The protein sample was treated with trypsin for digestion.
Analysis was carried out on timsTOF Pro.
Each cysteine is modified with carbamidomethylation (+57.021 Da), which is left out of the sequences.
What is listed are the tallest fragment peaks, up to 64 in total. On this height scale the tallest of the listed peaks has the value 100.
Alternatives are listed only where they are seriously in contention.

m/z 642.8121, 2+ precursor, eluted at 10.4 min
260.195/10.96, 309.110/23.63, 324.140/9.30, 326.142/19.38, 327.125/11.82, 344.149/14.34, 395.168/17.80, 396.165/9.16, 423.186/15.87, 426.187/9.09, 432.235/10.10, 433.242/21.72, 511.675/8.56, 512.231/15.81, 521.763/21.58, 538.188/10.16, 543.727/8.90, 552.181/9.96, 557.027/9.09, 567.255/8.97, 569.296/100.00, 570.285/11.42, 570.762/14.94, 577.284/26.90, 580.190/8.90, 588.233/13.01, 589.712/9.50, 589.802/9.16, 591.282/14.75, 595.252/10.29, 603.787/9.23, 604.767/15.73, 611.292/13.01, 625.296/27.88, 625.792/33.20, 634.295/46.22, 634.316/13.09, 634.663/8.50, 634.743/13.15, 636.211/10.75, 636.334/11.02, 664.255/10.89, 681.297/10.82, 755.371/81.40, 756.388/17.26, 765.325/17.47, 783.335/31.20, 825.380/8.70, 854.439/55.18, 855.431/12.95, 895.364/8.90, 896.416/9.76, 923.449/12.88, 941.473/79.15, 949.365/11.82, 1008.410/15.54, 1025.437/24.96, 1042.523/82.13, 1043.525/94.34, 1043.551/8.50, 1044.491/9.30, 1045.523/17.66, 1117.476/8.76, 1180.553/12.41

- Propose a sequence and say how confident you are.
  1. NQTSVWHGDIK (near certain)

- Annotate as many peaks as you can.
    260.195 y2
  324.140 internal WH
  326.142 b3-H2O
  327.125 b3-NH3
  344.149 b3
  432.235 y4
  512.231 b5-H2O
  521.763 y9++
  569.296 y5
  577.284 y10-NH3++
  634.295 parent-NH3++
  755.371 y6
  854.439 y7
  923.449 y8-H2O
  941.473 y8
  1008.410 b9-NH3
  1025.437 b9
  1042.523 y9
  1043.525 y9 iso1

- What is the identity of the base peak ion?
  m/z 569.296 is y5: the last 5 residues (HGDIK), charge 1+.

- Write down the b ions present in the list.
  b3 and b9.